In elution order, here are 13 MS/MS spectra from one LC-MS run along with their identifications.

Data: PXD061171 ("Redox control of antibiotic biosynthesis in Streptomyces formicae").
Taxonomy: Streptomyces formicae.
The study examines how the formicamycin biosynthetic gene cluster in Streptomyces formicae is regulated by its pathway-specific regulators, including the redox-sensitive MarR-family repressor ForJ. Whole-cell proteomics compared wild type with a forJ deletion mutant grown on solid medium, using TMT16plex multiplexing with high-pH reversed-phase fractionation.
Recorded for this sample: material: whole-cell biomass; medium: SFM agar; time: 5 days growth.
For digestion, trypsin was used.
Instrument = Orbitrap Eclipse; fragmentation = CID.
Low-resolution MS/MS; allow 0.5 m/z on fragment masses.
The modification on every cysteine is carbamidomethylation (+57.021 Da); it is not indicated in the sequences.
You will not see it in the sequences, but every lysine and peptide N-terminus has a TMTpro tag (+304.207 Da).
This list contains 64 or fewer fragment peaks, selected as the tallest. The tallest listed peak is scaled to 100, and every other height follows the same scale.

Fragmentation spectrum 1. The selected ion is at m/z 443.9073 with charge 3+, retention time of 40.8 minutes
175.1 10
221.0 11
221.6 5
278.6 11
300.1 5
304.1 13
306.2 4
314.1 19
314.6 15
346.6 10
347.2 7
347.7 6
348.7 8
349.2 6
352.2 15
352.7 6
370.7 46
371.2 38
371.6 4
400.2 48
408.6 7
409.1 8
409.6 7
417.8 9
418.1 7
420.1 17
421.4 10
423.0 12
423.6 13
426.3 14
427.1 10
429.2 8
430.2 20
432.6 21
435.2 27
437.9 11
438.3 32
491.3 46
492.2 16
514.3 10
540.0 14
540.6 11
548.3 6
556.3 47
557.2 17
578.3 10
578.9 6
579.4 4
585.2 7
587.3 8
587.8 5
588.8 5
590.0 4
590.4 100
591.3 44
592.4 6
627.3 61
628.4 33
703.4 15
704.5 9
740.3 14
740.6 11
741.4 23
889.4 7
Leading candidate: DAVLADHER - 0.99
Calculated monoisotopic mass: 1328.7009 Da; Precursor error: -0.6 ppm; Order not shown by the fragments: D1-A2
Assigned peaks: [(590.4, "b(3)+"), (627.3, "y(5)+"), (556.3, "y(4)+"), (370.7, "y(6)++"), (491.3, "b(2)+"), (591.3, "b(3)+ isotope"), (628.4, "y(5)+ isotope"), (438.3, "parent-H2O+++"), (314.1, "y(5)++"), (420.1, "y(7)++ or b(1)+"), (557.2, "y(4)+ isotope"), (492.2, "b(2)+ isotope"), (703.4, "b(4)+"), (352.2, "b(4)++"), (740.3, "y(6)+"), (304.1, "y(2)+"), (278.6, "y(4)++"), (578.3, "b(8)++"), (175.1, "y(1)+"), (704.5, "b(4)+ isotope"), (889.4, "b(6)+")]

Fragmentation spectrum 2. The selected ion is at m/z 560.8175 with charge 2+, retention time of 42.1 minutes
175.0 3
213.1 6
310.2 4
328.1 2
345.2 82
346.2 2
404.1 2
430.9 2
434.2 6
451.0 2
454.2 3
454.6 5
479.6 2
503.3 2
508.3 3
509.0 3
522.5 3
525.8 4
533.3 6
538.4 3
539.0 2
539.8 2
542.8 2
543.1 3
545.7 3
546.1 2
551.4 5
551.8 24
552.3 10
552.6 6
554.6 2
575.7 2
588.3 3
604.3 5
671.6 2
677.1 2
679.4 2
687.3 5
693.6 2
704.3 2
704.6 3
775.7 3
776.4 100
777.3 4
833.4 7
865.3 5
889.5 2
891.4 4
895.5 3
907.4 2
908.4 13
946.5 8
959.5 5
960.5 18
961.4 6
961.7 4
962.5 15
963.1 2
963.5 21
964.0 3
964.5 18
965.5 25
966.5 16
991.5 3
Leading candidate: EVAGDGIR - 0.99
Calculated monoisotopic mass: 1119.6209 Da; Precursor error: -0.4 ppm; Order not shown by the fragments: G4-D5
Assigned peaks: [(776.4, "b(5)+"), (345.2, "y(3)+"), (551.8, "parent-H2O++"), (946.5, "b(7)+"), (833.4, "b(6)+"), (434.2, "b(1)+"), (533.3, "b(2)+"), (687.3, "y(7)+"), (604.3, "b(3)+"), (777.3, "b(5)+ isotope"), (588.3, "y(6)+"), (175.0, "y(1)+")]

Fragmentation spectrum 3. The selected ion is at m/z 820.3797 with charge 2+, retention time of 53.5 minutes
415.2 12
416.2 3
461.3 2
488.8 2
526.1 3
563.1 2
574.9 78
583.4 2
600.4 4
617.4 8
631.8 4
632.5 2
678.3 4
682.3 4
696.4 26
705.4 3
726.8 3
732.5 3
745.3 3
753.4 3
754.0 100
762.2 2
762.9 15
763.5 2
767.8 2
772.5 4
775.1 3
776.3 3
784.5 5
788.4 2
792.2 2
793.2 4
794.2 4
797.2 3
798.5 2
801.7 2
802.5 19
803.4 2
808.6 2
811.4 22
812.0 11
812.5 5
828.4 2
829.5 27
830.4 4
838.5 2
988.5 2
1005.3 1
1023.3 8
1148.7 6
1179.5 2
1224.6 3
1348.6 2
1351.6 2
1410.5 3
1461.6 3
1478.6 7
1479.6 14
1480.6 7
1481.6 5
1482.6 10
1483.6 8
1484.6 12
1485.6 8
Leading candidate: GVRPDFGDNEDD - 0.99
Calculated monoisotopic mass: 1638.7446 Da; Precursor error: +0.1 ppm; Order not shown by the fragments: G1-V2, P4-D5, F6-D8, N9-D11
Assigned peaks: [(754.0, "b(11)++"), (574.9, "b(8)++"), (829.5, "b(5)+"), (696.4, "b(4)-H2O+ or b(10)++"), (617.4, "b(3)+"), (1023.3, "y(9)+"), (1148.7, "b(8)+"), (793.2, "y(7)-H2O+"), (600.4, "b(3)-NH3+"), (830.4, "b(5)+ isotope"), (461.3, "b(2)+"), (1005.3, "y(9)-H2O+")]

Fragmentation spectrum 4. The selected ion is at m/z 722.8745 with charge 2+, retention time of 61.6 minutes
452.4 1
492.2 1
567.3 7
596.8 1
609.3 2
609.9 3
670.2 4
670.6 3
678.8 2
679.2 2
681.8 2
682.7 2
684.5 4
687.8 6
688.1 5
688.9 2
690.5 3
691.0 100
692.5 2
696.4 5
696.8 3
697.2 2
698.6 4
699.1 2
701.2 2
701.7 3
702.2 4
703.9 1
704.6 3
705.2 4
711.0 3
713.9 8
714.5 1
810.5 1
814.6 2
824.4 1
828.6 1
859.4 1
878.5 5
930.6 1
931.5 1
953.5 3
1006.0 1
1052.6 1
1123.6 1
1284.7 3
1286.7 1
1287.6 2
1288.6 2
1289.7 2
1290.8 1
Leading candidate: FDGTVEVAM[Oxidation]R - 0.90
Calculated monoisotopic mass: 1443.7353 Da; Precursor error: -0.6 ppm; Order not shown by the fragments: F1-D2, G3-E6, V7-R10
Assigned peaks: [(713.9, "parent-H2O++"), (567.3, "b(2)+"), (878.5, "y(8)+"), (953.5, "b(6)+")]

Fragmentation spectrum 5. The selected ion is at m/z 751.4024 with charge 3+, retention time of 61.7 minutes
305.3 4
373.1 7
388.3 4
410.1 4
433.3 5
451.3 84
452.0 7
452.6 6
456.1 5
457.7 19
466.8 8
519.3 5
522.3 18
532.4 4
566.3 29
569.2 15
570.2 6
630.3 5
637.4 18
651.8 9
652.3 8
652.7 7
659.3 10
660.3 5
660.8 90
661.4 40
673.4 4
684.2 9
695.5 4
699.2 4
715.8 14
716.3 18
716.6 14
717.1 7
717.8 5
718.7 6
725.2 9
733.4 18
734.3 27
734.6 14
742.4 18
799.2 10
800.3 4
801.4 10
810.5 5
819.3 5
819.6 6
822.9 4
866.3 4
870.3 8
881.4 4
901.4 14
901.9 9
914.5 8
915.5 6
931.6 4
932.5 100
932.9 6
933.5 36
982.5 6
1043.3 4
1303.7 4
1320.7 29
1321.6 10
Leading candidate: QVEGTIPEDNLDDAK - 0.99
Calculated monoisotopic mass: 2251.1829 Da; Precursor error: +1.1 ppm; Order not shown by the fragments: Q1-V2, G4-I6, P7-D12
Assigned peaks: [(932.5, "b(6)+"), (660.8, "y(9)++"), (451.3, "y(1)+"), (661.4, "b(3)+"), (1320.7, "y(9)+"), (734.3, "y(4)-H2O+"), (637.4, "y(3)+"), (522.3, "y(2)+"), (901.4, "b(14)++ or y(14)-H2O++"), (801.4, "b(5)-H2O+"), (1321.6, "y(9)+ isotope"), (651.8, "y(9)-H2O++"), (466.8, "b(6)++"), (914.5, "b(6)-H2O+"), (532.4, "b(2)+")]

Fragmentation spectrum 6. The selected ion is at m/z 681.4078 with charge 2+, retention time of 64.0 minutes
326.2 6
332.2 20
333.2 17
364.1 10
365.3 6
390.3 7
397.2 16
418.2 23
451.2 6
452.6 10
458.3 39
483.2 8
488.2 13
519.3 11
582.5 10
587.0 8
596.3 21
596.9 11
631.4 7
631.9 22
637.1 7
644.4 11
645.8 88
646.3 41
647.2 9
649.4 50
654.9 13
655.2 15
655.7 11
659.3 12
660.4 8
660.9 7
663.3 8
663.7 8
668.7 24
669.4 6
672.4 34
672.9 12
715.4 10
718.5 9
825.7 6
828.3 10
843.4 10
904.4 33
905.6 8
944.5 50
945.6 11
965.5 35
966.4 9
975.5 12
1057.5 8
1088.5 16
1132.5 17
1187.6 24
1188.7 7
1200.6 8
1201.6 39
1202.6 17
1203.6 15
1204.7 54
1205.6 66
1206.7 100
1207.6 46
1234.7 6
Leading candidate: LTQAGEALVR - 0.99
Calculated monoisotopic mass: 1360.7999 Da; Precursor error: +0.8 ppm; Order not shown by the fragments: G5-E6
Assigned peaks: [(944.5, "y(9)+"), (458.3, "y(4)+"), (672.4, "parent-H2O++"), (904.4, "b(6)+"), (1187.6, "b(9)+"), (418.2, "b(1)+"), (1088.5, "b(8)+"), (975.5, "b(7)+"), (945.6, "y(9)+ isotope"), (644.4, "y(6)+"), (519.3, "b(2)+"), (843.4, "y(8)+"), (715.4, "y(7)+"), (718.5, "b(4)+"), (905.6, "b(6)+ isotope"), (390.3, "a(1)+"), (1188.7, "b(9)+ isotope")]

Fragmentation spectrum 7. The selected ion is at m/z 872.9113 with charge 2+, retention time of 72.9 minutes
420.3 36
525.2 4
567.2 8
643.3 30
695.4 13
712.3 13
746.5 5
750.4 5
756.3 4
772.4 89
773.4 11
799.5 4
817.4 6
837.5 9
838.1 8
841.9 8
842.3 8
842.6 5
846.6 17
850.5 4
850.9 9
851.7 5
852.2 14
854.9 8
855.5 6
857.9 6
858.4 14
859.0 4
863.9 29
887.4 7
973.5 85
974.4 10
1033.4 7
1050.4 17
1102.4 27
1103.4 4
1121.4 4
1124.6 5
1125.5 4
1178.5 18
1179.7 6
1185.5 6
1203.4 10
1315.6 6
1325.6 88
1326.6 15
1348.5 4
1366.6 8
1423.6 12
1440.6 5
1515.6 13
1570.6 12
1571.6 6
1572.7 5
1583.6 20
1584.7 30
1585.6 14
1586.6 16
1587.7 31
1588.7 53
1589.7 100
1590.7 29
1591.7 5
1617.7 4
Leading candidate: DFGAYDETYGFR - 0.99
Calculated monoisotopic mass: 1743.8065 Da; Precursor error: +0.9 ppm; Order not shown by the fragments: none
Assigned peaks: [(772.4, "y(6)+"), (1325.6, "y(11)+"), (973.5, "b(6)+"), (420.3, "b(1)+"), (643.3, "y(5)+"), (863.9, "parent-H2O++"), (1102.4, "b(7)+"), (1178.5, "y(10)+"), (1050.4, "y(8)+"), (1326.6, "y(11)+ isotope"), (858.4, "b(5)+"), (695.4, "b(4)+"), (1423.6, "b(10)+"), (1570.6, "b(11)+"), (773.4, "y(6)+ isotope"), (974.4, "b(6)+ isotope"), (1203.4, "b(8)+"), (1366.6, "b(9)+"), (567.2, "b(2)+"), (887.4, "y(7)+"), (1033.4, "y(8)-NH3+"), (1185.5, "b(8)-H2O+"), (1571.6, "b(11)+ isotope"), (1348.5, "b(9)-H2O+"), (525.2, "y(4)-NH3+"), (1121.4, "y(9)+")]

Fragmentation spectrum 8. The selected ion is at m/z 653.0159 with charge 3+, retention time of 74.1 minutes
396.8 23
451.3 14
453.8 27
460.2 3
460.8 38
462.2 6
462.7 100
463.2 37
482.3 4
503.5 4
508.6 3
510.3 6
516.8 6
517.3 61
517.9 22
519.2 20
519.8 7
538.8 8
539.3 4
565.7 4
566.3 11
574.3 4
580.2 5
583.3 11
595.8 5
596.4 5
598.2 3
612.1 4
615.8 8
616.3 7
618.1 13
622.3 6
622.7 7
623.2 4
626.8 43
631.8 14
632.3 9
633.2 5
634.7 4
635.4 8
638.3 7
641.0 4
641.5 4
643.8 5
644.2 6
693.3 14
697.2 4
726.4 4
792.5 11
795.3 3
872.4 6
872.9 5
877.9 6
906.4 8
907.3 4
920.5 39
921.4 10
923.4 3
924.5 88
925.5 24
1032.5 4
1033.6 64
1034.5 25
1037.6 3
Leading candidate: DSWVQIPTCDK - 0.99
Calculated monoisotopic mass: 1956.0272 Da; Precursor error: -0.7 ppm; Order not shown by the fragments: D1-W3, P7-T8
Assigned peaks: [(462.7, "y(5)++"), (924.5, "y(5)+"), (1033.6, "b(6)+"), (517.3, "b(6)++"), (920.5, "b(5)+"), (460.8, "b(5)++"), (453.8, "y(5)-H2O++"), (1034.5, "b(6)+ isotope"), (925.5, "y(5)+ isotope"), (396.8, "b(4)++"), (519.2, "y(6)++"), (451.3, "y(1)+"), (693.3, "b(3)+"), (566.3, "y(2)+"), (583.3, "y(7)++"), (792.5, "b(4)+"), (921.4, "b(5)+ isotope"), (616.3, "b(8)++"), (726.4, "y(3)+"), (1037.6, "y(6)+")]

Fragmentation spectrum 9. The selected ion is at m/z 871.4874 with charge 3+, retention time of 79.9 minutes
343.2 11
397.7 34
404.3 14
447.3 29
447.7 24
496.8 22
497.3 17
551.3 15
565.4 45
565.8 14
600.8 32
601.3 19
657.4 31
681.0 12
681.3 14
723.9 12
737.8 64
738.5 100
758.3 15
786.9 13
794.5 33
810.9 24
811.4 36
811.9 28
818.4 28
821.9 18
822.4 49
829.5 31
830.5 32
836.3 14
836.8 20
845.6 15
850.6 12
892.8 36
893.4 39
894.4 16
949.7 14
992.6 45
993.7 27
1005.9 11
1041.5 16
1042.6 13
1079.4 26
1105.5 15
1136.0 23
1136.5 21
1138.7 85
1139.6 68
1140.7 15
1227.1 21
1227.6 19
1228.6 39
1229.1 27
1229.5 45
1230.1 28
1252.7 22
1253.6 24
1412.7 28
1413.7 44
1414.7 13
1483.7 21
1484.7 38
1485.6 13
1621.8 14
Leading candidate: VGPVHVVHACNPPDLLFLPAR - 0.99
Calculated monoisotopic mass: 2611.4382 Da; Precursor error: +0.8 ppm; Order not shown by the fragments: G2-V4, P13-D14, P19-R21
Assigned peaks: [(1138.7, "y(10)+"), (1139.6, "y(10)+ isotope"), (737.8, "b(11)++"), (992.6, "b(7)+"), (565.4, "b(8)++"), (893.4, "b(6)+"), (892.8, "b(14)++"), (811.4, "y(14)++"), (397.7, "b(5)++"), (794.5, "b(5)+"), (600.8, "b(9)++"), (829.5, "y(7)+"), (657.4, "b(4)+"), (447.3, "b(6)++"), (1412.7, "y(12)+"), (993.7, "b(7)+ isotope"), (1079.4, "b(17)++"), (1136.0, "b(18)++"), (496.8, "b(7)++"), (1252.7, "y(11)+"), (1483.7, "y(13)+"), (1041.5, "y(9)+"), (894.4, "b(6)+ isotope"), (1105.5, "y(20)++"), (681.3, "b(10)++"), (404.3, "b(1)+"), (1042.6, "y(9)+ isotope"), (786.9, "b(12)++"), (343.2, "y(3)+"), (1005.9, "b(16)++")]

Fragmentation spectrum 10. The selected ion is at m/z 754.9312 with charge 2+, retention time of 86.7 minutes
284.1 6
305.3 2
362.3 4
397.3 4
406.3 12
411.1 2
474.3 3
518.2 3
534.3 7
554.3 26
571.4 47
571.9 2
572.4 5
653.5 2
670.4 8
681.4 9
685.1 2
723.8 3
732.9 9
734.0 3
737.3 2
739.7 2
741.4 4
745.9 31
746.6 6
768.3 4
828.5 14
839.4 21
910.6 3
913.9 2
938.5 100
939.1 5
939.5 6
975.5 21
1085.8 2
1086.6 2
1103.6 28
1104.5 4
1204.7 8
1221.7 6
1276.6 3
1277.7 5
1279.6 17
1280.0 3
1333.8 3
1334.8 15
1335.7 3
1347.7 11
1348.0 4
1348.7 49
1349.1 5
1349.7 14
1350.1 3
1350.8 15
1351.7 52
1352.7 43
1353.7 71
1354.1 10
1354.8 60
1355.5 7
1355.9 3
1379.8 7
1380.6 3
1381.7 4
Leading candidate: TQFSAVPWLR - 0.98
Calculated monoisotopic mass: 1507.8472 Da; Precursor error: +0.4 ppm; Order not shown by the fragments: none
Assigned peaks: [(938.5, "b(6)+"), (571.4, "y(4)+"), (745.9, "parent-H2O++"), (1103.6, "y(9)+"), (554.3, "y(4)-NH3+"), (839.4, "b(5)+"), (975.5, "y(8)+"), (1334.8, "b(9)+"), (828.5, "y(7)+"), (406.3, "b(1)+"), (681.4, "b(3)+"), (1204.7, "b(8)-NH3+"), (670.4, "y(5)+"), (534.3, "b(2)+"), (1221.7, "b(8)+"), (1104.5, "y(9)+ isotope"), (768.3, "b(4)+"), (741.4, "y(6)+"), (474.3, "y(3)+"), (1335.7, "b(9)+ isotope"), (910.6, "a(6)+")]

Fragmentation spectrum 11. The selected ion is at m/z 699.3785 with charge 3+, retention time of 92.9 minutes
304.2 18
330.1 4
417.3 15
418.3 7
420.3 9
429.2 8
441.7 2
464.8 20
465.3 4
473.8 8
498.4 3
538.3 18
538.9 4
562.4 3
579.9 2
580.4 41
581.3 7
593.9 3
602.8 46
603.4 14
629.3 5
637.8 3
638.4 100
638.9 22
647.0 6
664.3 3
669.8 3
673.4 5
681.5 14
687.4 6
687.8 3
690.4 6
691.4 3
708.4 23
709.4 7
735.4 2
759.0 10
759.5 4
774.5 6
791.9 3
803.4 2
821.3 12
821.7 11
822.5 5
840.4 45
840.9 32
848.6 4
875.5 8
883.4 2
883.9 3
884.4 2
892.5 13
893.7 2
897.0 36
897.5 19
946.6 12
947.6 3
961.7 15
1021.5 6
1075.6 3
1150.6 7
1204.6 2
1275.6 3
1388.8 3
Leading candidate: LGPTTTAEEALQYIER - 0.99
Calculated monoisotopic mass: 2095.1122 Da; Precursor error: +0.7 ppm; Order not shown by the fragments: L1-T4, T6-A7
Assigned peaks: [(638.4, "b(10)++"), (602.8, "b(9)++"), (580.4, "y(4)+"), (897.0, "b(14)++"), (708.4, "y(5)+"), (304.2, "y(2)+"), (538.3, "b(8)++"), (961.7, "b(15)++"), (417.3, "y(3)+"), (892.5, "y(7)+"), (821.3, "y(6)+"), (946.6, "b(7)+"), (759.0, "b(12)++"), (473.8, "b(7)++"), (1150.6, "y(9)+"), (709.4, "y(5)+ isotope"), (581.3, "y(4)+ isotope"), (690.4, "y(5)-H2O+"), (1021.5, "y(8)+"), (774.5, "b(5)+"), (673.4, "b(4)+"), (629.3, "b(10)-H2O++"), (1275.6, "b(10)+"), (562.4, "y(4)-H2O+"), (1075.6, "b(8)+"), (593.9, "b(9)-H2O++"), (947.6, "b(7)+ isotope"), (1388.8, "b(11)+"), (803.4, "y(6)-H2O+"), (893.7, "y(7)+ isotope")]

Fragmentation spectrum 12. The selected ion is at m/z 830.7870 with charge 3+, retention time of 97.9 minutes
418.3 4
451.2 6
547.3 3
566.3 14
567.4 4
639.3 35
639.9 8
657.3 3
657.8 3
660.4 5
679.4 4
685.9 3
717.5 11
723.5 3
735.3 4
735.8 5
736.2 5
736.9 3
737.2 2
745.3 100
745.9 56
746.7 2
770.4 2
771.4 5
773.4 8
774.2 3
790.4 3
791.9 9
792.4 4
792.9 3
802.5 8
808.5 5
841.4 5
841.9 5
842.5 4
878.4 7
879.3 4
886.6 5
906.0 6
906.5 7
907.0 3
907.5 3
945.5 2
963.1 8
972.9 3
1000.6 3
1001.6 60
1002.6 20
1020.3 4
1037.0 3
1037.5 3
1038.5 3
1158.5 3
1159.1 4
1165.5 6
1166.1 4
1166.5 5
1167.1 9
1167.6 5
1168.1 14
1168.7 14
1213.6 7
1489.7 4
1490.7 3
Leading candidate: IELLLDPDSFNEVEQLRR - 0.90
Calculated monoisotopic mass: 2489.3450 Da; Precursor error: -2.4 ppm; Order not shown by the fragments: P7-D8, S9-R17
Assigned peaks: [(745.3, "y(12)++"), (1001.6, "b(6)+"), (639.3, "y(10)++"), (1002.6, "b(6)+ isotope"), (773.4, "b(4)+"), (1213.6, "b(8)+"), (660.4, "b(3)+"), (886.6, "b(5)+"), (418.3, "b(1)+"), (1489.7, "y(12)+"), (1158.5, "b(17)++"), (1037.0, "y(17)++"), (1490.7, "y(12)+ isotope"), (547.3, "b(2)+")]

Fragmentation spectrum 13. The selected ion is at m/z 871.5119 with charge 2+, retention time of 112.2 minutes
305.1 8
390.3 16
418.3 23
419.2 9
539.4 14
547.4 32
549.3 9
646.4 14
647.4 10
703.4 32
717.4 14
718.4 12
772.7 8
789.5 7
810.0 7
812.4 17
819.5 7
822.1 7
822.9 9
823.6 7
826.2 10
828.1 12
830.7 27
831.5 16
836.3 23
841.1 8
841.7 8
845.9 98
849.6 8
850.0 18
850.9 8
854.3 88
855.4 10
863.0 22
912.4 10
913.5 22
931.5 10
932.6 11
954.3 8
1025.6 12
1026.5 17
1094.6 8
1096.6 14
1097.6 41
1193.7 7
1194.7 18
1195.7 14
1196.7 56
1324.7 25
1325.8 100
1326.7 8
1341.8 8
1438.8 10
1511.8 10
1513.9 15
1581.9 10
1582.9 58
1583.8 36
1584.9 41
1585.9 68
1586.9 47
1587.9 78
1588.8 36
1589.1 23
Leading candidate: IEVALTYVFGIGR - 0.99
Calculated monoisotopic mass: 1741.0099 Da; Precursor error: -0.4 ppm; Order not shown by the fragments: F9-R13
Assigned peaks: [(547.4, "b(2)+"), (830.7, "b(5)+"), (1324.7, "y(12)+"), (418.3, "b(1)+"), (913.5, "b(6)-H2O+"), (812.4, "b(5)-H2O+"), (831.5, "b(5)+ isotope"), (390.3, "a(1)+"), (1096.6, "y(10)+"), (717.4, "b(4)+"), (646.4, "b(3)+"), (1025.6, "y(9)+"), (931.5, "b(6)+"), (912.4, "y(8)+"), (419.2, "b(1)+ isotope"), (549.3, "y(5)+"), (1094.6, "b(7)+"), (1193.7, "b(8)+")]